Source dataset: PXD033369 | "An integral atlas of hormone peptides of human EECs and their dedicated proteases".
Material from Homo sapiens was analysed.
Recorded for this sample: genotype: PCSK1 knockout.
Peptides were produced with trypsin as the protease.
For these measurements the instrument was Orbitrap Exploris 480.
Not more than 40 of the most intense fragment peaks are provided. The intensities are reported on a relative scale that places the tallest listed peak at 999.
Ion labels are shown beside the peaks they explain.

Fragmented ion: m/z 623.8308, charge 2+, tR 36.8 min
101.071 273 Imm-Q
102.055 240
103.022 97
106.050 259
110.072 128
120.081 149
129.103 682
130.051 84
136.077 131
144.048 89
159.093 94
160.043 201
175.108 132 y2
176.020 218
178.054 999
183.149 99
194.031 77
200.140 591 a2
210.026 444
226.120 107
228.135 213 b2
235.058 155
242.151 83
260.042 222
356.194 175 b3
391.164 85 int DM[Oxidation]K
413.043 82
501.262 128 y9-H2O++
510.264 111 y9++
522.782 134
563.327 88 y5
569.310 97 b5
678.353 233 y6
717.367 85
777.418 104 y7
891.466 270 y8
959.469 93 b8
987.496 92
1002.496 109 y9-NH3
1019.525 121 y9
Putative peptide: NLQNVDM[Oxidation]KIGV
Probability correct: 0.99
Formula: C52H91N15O18S; Theoretical neutral mass: 1245.6387 Da; Share of listed intensity explained: 36%; Cleavages seen: 7 of 10; From protein: CD44 antigen (CD44, P16070); Protein positions: 732-742; Residues whose order the peaks leave open: N1-L2, M7-K8, G10-V11